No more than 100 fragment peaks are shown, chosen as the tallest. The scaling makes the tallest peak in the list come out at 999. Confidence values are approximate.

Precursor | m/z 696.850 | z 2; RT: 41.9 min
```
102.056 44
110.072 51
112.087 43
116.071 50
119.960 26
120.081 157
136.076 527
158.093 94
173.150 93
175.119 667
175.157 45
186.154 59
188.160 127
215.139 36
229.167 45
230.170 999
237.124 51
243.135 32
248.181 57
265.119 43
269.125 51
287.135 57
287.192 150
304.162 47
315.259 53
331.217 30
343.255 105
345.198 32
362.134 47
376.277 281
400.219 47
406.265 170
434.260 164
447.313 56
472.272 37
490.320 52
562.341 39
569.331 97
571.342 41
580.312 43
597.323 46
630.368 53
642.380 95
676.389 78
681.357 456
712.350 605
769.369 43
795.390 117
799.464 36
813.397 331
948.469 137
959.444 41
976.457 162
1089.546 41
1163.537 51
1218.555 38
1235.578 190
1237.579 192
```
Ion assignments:
| m/z | ion |
|---|---|
| 102.056 | immonium E |
| 112.087 | immonium R-NH3 |
| 120.081 | immonium F |
| 136.076 | immonium Y |
| 158.093 | y_1-NH3 |
| 175.119 | y_1 |
| 215.139 | internal-LE-CO |
| 230.170 | cleaved tag |
| 237.124 | internal-TY-CO |
| 243.135 | internal-LE |
| 265.119 | internal-TY |
| 287.135 | y_2-NH3 |
| 287.192 | b_1 |
| 304.162 | y_2 |
| 400.219 | y_3-NH3 |
| 406.265 | a_2 |
| 434.260 | b_2 |
| 569.331 | a_3 |
| 580.312 | y_4 |
| 597.323 | b_3 |
| 681.357 | y_5 |
| 712.350 | b_4 |
| 795.390 | b_5-H2O |
| 813.397 | b_5 |
| 948.469 | a_6 |
| 959.444 | y_7 |
| 976.457 | b_6 |
| 1089.546 | b_7 |
Hits:
#1 (+229.16)-GFYDTYLER (0.99)
Modifications: a TMT 6/10/11-plex tag on the N-terminus; Monoisotopic mass: 1391.6924 Da; Explained intensity: 72%; Backbone bonds with an ion: 8 of 8; Protein match: 5-formyltetrahydrofolate cyclo-ligase (mthfs, A0A0G2L0J2); Position in protein: 150-158; Organism: Danio rerio

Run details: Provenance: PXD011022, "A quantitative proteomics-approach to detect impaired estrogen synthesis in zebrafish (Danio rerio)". Species of origin: Danio rerio. Sample details: material: testis; time: 21 days exposure. Cleaved with trypsin. Which instrument? Q Exactive.